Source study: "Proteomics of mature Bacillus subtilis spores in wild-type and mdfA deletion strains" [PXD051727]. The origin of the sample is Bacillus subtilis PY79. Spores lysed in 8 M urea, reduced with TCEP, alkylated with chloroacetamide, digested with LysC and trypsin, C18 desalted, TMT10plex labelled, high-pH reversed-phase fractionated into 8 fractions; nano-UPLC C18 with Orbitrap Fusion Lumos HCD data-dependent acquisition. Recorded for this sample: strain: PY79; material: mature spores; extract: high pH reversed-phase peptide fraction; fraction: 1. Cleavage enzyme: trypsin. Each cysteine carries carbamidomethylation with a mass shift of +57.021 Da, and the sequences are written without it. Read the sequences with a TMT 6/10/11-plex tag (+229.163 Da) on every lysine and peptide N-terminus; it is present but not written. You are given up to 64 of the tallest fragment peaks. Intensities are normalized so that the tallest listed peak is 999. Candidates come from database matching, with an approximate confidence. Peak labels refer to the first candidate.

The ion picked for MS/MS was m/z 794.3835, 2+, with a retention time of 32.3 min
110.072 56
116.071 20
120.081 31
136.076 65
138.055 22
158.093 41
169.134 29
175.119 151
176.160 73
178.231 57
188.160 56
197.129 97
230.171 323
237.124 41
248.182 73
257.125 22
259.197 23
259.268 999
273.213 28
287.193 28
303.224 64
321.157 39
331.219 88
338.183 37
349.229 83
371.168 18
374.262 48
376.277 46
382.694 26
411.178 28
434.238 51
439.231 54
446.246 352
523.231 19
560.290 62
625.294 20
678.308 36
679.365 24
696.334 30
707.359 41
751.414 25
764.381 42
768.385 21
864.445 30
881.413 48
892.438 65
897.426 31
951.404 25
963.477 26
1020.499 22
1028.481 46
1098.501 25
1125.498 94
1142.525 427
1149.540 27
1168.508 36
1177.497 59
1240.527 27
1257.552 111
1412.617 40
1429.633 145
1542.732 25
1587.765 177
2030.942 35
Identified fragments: y1 +R = 175.119 | y2 +Y = 338.183 | y3 +T = 439.231 | y5 +GE = 625.294 | y6 +A = 696.334 | y8 +GQ = 881.413 | y9 +F = 1028.481 | y10 +N = 1142.525 | y11 +N(+0.98) = 1257.552 | b1 +T = 331.219 | b2 +N(+0.98) = 446.246 | b3 +N = 560.290 | b4 +F = 707.359 | b5 +G = 764.381 | b6 +Q = 892.438 | b7 +A = 963.477 | b8 +G = 1020.499 | b9 +E = 1149.540 | y1-NH3 = 158.093 | y2-NH3 = 321.157 | y10-NH3 = 1125.498 | y11-NH3 = 1240.527 | a1 = 303.224 | a4 = 679.365 | a6 = 864.445 | precursor = 1587.765 | internal GQA = 257.125 | Imm-F = 120.081 | Imm-Y = 136.076 | cleaved tag = 230.171
First choice: TN(+0.98)NFGQAGETYR (high, 99%)
Modified residues: deamidation on N2 | Molecular formula: C65[13C]4H103N18[15N]O24 | Calculated mass: 1586.7528 Da | Precursor error: -0.2 ppm | Matched intensity: 52% | Backbone bonds with an ion: 11 of 11 | Protein match: Catalase X (katX, P94377) | Location: 454-465 | Taxon: Bacillus subtilis | Observed mass: 1586.752 Da